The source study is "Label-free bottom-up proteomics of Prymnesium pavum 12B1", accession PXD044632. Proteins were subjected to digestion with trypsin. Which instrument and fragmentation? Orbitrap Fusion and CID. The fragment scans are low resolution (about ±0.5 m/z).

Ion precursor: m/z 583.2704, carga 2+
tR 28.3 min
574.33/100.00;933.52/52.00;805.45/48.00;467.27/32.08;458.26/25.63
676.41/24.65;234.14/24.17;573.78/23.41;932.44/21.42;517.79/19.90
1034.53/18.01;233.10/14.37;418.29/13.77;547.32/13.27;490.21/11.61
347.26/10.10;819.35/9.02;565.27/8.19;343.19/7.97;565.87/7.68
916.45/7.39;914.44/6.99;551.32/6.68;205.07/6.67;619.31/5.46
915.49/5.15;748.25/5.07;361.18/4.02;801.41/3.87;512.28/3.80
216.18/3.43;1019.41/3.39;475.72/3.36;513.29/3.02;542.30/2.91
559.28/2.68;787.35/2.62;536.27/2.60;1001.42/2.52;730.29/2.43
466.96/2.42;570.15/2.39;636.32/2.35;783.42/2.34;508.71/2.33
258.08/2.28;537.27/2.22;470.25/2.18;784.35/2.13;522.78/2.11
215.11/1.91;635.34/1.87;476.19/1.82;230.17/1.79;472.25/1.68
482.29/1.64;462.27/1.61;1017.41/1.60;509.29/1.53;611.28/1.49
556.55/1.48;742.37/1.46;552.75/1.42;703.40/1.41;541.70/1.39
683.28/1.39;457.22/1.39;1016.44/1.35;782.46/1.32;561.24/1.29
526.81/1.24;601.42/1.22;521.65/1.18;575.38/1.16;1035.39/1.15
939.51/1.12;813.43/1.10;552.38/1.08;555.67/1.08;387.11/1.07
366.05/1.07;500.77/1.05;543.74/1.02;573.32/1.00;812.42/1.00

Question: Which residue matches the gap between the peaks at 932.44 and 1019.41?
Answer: The distance between the peaks is 86.97, which fits the residue mass of serine (S), 87.03.

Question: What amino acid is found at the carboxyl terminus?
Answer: Lysine [K].

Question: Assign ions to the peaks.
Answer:
ion	m/z
y2+	234.14
y3+	347.26
y4+	418.29
y5+	547.32
y6+	676.41
y7+	805.45
y8+	933.52
y8++	467.27
y9+	1034.53
y9++	517.79
b2+	233.10
b3+	361.18
b4+	490.21
b5+	619.31
b6+	748.25
b7+	819.35
b8+	932.44
b9+	1019.41
y2-H2O+	216.18
y7-H2O+	787.35
y8-NH3+	916.45
y8-H2O++	458.26
b3-H2O+	343.19
b6-H2O+	730.29
b7-H2O+	801.41
b8-H2O+	914.44
b9-H2O+	1001.42
a2+	205.07
prec-H2O++	574.33
y9+ iso1	1035.39

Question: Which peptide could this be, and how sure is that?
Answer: MTQEEEAISK (0.99)

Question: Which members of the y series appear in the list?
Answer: y2, y3, y4, y5, y6, y7, y8 and y9.